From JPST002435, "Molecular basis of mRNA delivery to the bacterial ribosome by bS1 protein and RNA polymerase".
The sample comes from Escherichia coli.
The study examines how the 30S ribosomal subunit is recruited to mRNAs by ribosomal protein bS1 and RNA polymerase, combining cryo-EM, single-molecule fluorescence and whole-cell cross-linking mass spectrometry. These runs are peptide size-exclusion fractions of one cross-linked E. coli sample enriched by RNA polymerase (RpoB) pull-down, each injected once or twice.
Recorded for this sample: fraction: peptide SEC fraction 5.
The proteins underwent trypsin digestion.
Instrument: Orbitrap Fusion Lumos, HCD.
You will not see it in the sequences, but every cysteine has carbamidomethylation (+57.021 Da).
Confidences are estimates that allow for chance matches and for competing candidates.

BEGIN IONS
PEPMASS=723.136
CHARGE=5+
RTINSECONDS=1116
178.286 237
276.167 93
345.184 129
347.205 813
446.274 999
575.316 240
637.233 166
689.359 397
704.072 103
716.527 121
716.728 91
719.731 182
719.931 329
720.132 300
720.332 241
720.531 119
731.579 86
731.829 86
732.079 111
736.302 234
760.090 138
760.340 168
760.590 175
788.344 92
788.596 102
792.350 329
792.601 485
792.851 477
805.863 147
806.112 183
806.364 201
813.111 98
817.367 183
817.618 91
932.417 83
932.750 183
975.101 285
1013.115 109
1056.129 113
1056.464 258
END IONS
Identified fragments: {"446.274": "y4+", "347.205": "y3+", "689.359": "y6+", "719.931": "precursor-NH3^5 M+1", "720.132": "precursor-NH3^5 M+2", "975.101": "b26+++", "1056.464": "b18-H2O++", "720.332": "precursor-NH3^5 M+3", "575.316": "y5+", "932.750": "b25+++ M+1", "719.731": "precursor-NH3^5", "345.184": "y6++", "1056.129": "b28+++", "1013.115": "b27+++", "276.167": "y2+", "932.417": "b25+++"}
Top hit: SEM(+31.99)CLVM(+15.99)EQMGLVVEAHHHEVATAGQNEVATR
Match probability: 0.15
Other possibilities: SEMCLVM(+31.99)EQM(+15.99)GLVVEAHHHEVATAGQNEVATR [0.10]; SEM(+31.99)CLVMEQM(+15.99)GLVVEAHHHEVATAGQNEVATR [0.10]; something unlisted [0.65]
Observed mass: 3610.644 Da